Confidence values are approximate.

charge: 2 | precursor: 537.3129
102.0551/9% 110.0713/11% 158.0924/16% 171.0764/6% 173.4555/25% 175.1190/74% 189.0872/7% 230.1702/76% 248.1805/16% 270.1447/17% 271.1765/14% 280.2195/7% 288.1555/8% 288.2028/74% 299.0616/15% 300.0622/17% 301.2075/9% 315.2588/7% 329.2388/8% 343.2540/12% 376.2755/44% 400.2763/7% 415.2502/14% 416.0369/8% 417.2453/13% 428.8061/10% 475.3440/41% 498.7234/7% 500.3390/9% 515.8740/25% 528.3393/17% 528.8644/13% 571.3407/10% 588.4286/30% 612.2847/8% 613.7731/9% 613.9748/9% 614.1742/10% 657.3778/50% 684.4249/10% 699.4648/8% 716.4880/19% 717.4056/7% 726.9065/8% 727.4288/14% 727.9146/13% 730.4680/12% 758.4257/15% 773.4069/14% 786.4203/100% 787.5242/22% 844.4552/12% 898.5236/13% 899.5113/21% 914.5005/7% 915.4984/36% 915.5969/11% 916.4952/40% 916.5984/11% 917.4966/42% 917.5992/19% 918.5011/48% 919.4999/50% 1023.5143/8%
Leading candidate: (tmt)-ANIEELR
Confidence: uncertain
Also possible: (tmt)-ANLEELR, uncertain
The sequence fits with Ile and with Leu.
Interpreted peaks under the best match: y1 = 175.1190, y2 = 288.2028, y3 = 417.2453, b1 = 301.2075, b2 = 415.2502, b3 = 528.3393, b4 = 657.3778, b5 = 786.4203, b6 = 899.5113, y1-NH3 = 158.0924, y2-NH3 = 271.1765, a3 = 500.3390, a5 = 758.4257, E immonium = 102.0551, tag ion = 230.1702

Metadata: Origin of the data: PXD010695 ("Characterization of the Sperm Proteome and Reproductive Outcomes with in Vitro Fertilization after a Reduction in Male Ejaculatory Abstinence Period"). The specimen is from Homo sapiens. Sample conditions: material: sperm from semen; clinical group: normal. Digestion protease: trypsin. Fragmentation by HCD; spectra measured on Orbitrap Fusion.